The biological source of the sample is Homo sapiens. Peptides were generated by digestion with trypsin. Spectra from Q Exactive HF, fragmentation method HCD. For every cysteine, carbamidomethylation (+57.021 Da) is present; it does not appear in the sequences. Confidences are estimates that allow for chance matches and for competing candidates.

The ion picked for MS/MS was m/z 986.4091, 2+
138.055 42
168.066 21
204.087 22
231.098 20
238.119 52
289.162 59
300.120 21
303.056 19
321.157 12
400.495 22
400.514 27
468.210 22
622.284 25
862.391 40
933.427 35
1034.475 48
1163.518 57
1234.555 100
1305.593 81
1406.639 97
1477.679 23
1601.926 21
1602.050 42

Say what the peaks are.
289.162 y2; 862.391 y7; 933.427 y8; 1034.475 y9; 1163.518 y10; 1234.555 y11; 1305.593 y12; 1406.639 y13; 1477.679 y14; 231.098 b2; 300.120 b3-H3PO4; 468.210 b5-H3PO4

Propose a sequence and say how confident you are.
TES(+79.97)PATAAETASEELDNR (0.90)

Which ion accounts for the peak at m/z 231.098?
m/z 231.098, ion b2, the first 2 residues (TE), charge 1+.

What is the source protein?
Structural maintenance of chromosomes protein 4 (SMC4, Q9NTJ3), residues 39 to 56.

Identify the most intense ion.
The peak at m/z 1234.555 is the ion y11, which here means the last 11 residues (AETASEELDNR), charge 1+.

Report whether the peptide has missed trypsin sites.
No missed sites.